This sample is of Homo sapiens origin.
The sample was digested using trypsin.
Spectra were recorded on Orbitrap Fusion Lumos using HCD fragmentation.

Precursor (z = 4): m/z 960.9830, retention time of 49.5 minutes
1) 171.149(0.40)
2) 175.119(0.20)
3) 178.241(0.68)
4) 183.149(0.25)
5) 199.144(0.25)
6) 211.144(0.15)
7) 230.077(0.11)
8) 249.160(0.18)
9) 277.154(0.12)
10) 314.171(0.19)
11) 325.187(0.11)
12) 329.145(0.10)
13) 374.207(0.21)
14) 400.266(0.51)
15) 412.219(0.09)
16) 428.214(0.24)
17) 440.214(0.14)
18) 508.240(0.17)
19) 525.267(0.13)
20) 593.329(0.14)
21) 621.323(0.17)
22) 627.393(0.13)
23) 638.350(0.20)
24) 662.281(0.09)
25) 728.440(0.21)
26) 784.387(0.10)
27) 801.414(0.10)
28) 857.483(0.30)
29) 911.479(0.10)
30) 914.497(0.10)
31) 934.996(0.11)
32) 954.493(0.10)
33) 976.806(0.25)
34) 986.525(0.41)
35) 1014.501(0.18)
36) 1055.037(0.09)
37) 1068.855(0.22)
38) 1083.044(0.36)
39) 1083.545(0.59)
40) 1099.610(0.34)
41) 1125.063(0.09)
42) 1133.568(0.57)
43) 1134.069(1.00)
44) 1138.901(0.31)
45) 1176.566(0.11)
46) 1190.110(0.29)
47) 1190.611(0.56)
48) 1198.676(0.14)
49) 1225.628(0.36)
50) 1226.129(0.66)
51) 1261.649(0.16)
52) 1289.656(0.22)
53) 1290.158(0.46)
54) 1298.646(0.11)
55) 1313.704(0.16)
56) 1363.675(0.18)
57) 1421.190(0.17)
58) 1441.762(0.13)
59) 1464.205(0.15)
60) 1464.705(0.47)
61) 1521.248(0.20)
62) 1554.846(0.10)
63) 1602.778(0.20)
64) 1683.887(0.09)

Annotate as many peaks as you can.
1134.069 = y20(2+) M+1, 1226.129 = y22(2+) M+1, 1083.545 = y19(2+) M+1, 1133.568 = y20(2+), 1190.611 = y21(2+) M+1, 400.266 = y3, 1464.705 = y27(2+) M+1, 1290.158 = y24(2+) M+1, 986.525 = y8, 171.149 = a2, 1083.044 = y19(2+), 1225.628 = y22(2+), 1099.610 = y9, 857.483 = y7, 1190.110 = y21(2+), 183.149 = internal PI-CO, 199.144 = b2, 428.214 = b4, 1289.656 = y24(2+), 728.440 = y6, 374.207 = internal PIY, 175.119 = y1, 638.350 = b6, 314.171 = b3, 249.160 = internal IY-CO, 508.240 = b5-NH3, 621.323 = b6-NH3, 1313.704 = y11, 1464.205 = y27(2+), 211.144 = internal PI, 440.214 = internal DNPI, 1198.676 = y10, 1441.762 = y12, 525.267 = b5, 627.393 = y5, 277.154 = internal IY, 325.187 = internal NPI, 230.077 = internal DN, 801.414 = b7, 329.145 = internal VDN, 1554.846 = y13, 914.497 = b8, 784.387 = b7-NH3, 954.493 = y16(2+), 1125.063 = y20-NH3(2+), 1683.887 = y14

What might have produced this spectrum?
VVDNPIYLSDM[+15.9949]GAALTGAESHELQDVLEETNIPKR - 0.99

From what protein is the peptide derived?
Lon protease homolog, mitochondrial (LONP1, P36776), residues 324 to 358.

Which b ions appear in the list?
b2, b3, b4, b5, b6, b7 and b8.